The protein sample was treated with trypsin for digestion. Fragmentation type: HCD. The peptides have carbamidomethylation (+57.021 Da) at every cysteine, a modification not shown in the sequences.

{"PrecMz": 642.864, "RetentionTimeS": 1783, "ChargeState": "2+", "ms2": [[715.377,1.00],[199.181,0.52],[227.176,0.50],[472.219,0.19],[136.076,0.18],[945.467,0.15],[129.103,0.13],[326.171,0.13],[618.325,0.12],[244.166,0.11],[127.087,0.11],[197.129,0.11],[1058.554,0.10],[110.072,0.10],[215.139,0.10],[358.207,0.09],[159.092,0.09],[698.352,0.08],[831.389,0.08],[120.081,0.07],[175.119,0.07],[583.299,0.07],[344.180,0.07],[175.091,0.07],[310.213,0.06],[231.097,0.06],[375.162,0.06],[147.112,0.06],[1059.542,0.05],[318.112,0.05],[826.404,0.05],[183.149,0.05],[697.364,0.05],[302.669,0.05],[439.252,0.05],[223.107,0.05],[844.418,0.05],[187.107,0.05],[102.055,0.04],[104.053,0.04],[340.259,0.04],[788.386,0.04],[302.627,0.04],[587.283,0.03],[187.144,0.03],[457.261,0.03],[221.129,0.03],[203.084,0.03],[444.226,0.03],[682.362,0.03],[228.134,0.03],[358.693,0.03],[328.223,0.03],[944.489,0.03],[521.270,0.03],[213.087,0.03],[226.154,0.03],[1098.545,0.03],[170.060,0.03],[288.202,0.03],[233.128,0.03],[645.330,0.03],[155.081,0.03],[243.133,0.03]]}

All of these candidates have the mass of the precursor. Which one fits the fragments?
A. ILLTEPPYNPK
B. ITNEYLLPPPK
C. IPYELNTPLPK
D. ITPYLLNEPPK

Pick A, ILLTEPPYNPK.

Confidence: confident
Peak assignments:
102.055 immonium E
129.103 y1-H2O
136.076 immonium Y
147.112 y1
187.144 internal-LT-CO
197.129 internal-LT-H2O
199.181 a2
213.087 internal-TE-H2O
215.139 internal-LT
226.154 y2-H2O
227.176 b2
231.097 internal-TE
244.166 y2
310.213 internal-LLT-H2O
326.171 internal-LTE-H2O
328.223 internal-LLT
340.259 b3
344.180 internal-LTE
358.207 y3
472.219 internal-PPYN
521.270 y4
618.325 y5
698.352 y6-NH3
715.377 y6
826.404 y7-H2O
844.418 y7
945.467 y8
1058.554 y9